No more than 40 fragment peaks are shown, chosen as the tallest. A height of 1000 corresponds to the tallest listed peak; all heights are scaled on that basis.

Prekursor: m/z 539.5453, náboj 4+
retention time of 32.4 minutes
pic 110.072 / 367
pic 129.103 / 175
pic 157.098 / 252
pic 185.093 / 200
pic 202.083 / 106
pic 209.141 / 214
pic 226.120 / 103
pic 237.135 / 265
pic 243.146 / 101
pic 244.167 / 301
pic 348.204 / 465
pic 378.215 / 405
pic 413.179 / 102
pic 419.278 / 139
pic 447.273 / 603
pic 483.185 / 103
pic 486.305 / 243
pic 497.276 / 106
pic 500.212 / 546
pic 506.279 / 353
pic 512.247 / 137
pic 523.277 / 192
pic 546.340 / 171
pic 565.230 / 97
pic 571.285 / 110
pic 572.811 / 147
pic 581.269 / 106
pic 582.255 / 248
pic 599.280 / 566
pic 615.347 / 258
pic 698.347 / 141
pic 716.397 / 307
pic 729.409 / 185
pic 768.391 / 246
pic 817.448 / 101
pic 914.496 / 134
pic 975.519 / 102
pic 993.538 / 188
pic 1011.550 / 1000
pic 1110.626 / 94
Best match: SPSNNVVPIHVPPTTENKPK
Estimated confidence: 99%
PTMs: none; Formula: C95H155N27O30; Calculated mass: 2154.1433 Da; Precursor mass error: +4.1 ppm; Protein's organism: Homo sapiens; Neutral mass: 2154.152 Da; Residues whose order the peaks leave open: S1-P2, S3-N5, P8-H10, N17-K18, P19-K20
Peak assignments: [(110.07, "H immonium"), (129.10, "y1-H2O"), (157.10, "a2"), (185.09, "b2"), (202.08, "internal SN"), (209.14, "internal HV-CO"), (237.14, "internal HV"), (243.15, "internal NK"), (244.17, "y2"), (348.20, "internal PIH"), (413.18, "internal PSNN"), (447.27, "internal VPIH"), (483.19, "b5-NH3"), (486.31, "y4"), (497.28, "y9-H2O^2"), (500.21, "b5"), (506.28, "y9^2"), (512.25, "internal PSNNV"), (523.28, "b10^2"), (571.29, "a6"), (572.81, "b11^2"), (581.27, "b6-H2O"), (582.26, "b6-NH3"), (599.28, "b6"), (615.35, "y5"), (698.35, "b7"), (716.40, "y6"), (729.41, "y13^2"), (817.45, "y7"), (914.50, "y8"), (993.54, "y9-H2O"), (1011.55, "y9"), (1110.63, "y10")]

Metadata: The biological material was derived from Homo sapiens. Which fragmentation method? HCD.